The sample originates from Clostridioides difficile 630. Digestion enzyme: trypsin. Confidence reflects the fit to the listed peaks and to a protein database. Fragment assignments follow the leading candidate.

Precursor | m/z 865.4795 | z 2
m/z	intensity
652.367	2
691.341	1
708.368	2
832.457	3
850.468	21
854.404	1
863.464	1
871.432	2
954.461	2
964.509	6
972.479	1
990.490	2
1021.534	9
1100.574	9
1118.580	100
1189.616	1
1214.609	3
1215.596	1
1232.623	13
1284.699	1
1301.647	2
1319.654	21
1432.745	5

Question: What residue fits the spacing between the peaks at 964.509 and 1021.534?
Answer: A difference of 57.025 is observed; it matches glycine (G), residue mass 57.021.

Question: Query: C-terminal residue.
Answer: K, lysine.

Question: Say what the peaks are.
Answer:
mz,ion
652.367,y6
850.468,y8 +PT
964.509,y9 +N
1021.534,y10 +G
1118.580,y11 +P
1232.623,y12 +N
1319.654,y13 +S
1432.745,y14 +L
832.457,y8-H2O
1100.574,y11-H2O
1214.609,y12-H2O
1215.596,y12-NH3
1301.647,y13-H2O
708.368,y14-NH3^2
863.464,b9-NH3
1189.616,b13-NH3

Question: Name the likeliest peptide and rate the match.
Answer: AIILSNPGNPTGAIYTK
Conf.: 0.99